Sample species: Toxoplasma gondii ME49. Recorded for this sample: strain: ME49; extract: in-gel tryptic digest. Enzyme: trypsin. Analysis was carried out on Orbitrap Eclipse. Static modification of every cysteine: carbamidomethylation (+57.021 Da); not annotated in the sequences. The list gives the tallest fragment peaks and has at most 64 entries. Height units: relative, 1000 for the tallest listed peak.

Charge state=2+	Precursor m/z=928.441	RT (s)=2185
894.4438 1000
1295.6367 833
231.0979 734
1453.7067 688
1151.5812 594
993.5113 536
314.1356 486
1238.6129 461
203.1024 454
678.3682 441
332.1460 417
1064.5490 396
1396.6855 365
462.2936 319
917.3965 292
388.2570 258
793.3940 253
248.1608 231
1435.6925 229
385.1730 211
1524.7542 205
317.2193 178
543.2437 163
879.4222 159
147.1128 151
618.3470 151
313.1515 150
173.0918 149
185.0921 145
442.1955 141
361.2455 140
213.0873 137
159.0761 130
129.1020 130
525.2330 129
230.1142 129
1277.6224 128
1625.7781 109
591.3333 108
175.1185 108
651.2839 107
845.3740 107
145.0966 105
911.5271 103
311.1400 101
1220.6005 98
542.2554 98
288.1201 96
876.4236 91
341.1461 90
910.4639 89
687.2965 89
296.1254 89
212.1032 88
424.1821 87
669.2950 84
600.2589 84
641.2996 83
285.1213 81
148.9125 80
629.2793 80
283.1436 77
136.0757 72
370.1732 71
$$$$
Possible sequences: {"TETAGTGSSAVTDSETLTK": "very strong"}
Modified residues: none; Backbone bonds with an ion: 17 of 18; Stretches of unproven order: T1-E2
Assignments:
129.10 → y1-H2O
145.10 → TA-CO internal
147.11 → y1
159.08 → GT internal
173.09 → TA internal
203.10 → a2
212.10 → TAG-H2O internal
213.09 → b2-H2O
230.11 → TAG internal
231.10 → b2
248.16 → y2
314.14 → b3-H2O
332.15 → b3
361.25 → y3
385.17 → b4-H2O
442.20 → b5-H2O
462.29 → y4
543.24 → b6-H2O
591.33 → y5
600.26 → b7-H2O
678.37 → y6
687.30 → b8-H2O
793.39 → y7
894.44 → y8
993.51 → y9
1064.55 → y10
1151.58 → y11
1220.60 → y12-H2O
1238.61 → y12
1277.62 → y13-H2O
1295.64 → y13
1396.69 → y14
1435.69 → y15-H2O
1453.71 → y15
1524.75 → y16
1625.78 → y17